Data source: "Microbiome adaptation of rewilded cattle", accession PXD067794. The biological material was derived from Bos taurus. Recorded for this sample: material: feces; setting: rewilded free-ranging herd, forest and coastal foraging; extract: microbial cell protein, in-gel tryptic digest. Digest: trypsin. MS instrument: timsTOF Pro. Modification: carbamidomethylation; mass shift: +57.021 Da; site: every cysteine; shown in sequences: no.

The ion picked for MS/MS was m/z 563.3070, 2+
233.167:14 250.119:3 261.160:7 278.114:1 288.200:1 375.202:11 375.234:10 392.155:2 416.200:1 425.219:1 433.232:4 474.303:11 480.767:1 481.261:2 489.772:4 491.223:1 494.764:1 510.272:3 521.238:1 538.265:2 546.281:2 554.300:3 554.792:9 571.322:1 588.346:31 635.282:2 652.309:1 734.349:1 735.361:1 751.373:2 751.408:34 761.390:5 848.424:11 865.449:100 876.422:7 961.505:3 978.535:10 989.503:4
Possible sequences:
1) FLNYNVSIR: firm
Molecular formula: C52H80N14O14 | Theoretical neutral mass: 1124.5978 Da | Share of listed intensity explained: 93% | Cleavages seen: 7 of 8 | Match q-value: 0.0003 | Protein match: Phospholipase A2 (PLA2G2A, Q0IIC8) | Position in protein: 83-91 | Order not fixed by the main ion series: I8-R9
Fragment matches:
288.200 y2
375.234 y3
474.303 y4
588.346 y5
751.408 y6
865.449 y7
433.232 y7^2
978.535 y8
489.772 y8^2
261.160 b2
375.202 b3
538.265 b4
652.309 b5
751.373 b6
571.322 y5-NH3
848.424 y7-NH3
961.505 y8-NH3
480.767 y8-H2O^2
481.261 y8-NH3^2
521.238 b4-NH3
635.282 b5-NH3
734.349 b6-NH3
233.167 a2
510.272 a4
554.300 precursor-H2O^2
554.792 precursor-NH3^2
250.119 internal NY-CO
278.114 internal NY
392.155 internal NYN
491.223 internal NYNV